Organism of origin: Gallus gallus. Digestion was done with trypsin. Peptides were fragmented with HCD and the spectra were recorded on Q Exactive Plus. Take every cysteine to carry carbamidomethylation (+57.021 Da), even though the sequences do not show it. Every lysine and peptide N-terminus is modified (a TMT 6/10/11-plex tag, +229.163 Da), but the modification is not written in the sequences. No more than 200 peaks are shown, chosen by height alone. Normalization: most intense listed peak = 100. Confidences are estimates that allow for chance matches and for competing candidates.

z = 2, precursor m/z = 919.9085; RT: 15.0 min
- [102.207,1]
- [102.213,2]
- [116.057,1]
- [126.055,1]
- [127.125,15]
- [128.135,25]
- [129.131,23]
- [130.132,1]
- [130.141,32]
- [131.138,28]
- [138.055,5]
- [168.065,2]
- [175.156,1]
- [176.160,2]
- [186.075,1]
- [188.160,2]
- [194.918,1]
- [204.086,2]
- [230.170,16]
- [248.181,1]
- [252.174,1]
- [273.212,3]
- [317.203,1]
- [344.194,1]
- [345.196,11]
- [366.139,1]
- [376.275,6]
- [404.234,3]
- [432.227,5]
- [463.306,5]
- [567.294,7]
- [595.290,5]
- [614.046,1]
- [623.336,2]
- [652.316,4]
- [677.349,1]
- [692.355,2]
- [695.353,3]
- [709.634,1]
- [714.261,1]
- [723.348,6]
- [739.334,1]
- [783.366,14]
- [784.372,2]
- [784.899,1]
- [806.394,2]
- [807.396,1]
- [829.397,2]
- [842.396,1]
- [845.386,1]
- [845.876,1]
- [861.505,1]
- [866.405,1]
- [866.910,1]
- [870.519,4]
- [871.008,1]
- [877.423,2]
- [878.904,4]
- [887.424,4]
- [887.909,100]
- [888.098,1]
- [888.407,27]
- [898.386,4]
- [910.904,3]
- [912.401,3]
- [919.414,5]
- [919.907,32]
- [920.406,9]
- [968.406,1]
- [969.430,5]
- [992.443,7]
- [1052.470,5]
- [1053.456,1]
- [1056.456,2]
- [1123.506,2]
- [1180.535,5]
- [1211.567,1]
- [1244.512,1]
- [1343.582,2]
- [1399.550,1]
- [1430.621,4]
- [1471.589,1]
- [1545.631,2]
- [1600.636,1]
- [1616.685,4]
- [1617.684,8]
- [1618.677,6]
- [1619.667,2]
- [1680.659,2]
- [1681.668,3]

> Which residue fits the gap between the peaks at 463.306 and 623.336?
Gap of 160.030 observed, consistent with residue mass 160.031 for cysteine (C) with carbamidomethylation.

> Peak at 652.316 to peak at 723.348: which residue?
Taking the difference yields 71.032, in agreement with alanine (A), residue mass 71.037.

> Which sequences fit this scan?
DSYGAM[+15.9949]ADCCSK
Estimated confidence: 99%

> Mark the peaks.
887.909 → p-CH4SO^2
919.907 → p^2
130.141 → reporter ion
131.138 → reporter ion
888.407 → p-CH4SO^2 13C
128.135 → reporter ion
129.131 → reporter ion
230.170 → whole tag
127.125 → reporter ion
783.366 → y4
345.196 → b1
920.406 → p^2 13C
992.443 → b8-CH4SO
567.294 → a3
723.348 → b5
376.275 → y1
463.306 → y2
595.290 → b3
1052.470 → y7-CH4SO
969.430 → y6
432.227 → b2
898.386 → y5
652.316 → b4
1430.621 → y11-CH4SO
910.904 → p-H2O^2
404.234 → a2
695.353 → a5
1056.456 → b8
623.336 → y3
784.372 → y4 13C
877.423 → b7-CH4SO
1343.582 → y10-CH4SO
1123.506 → y8-CH4SO
317.203 → a1
130.132 → reporter ion
1244.512 → y9
1399.550 → b11-CH4SO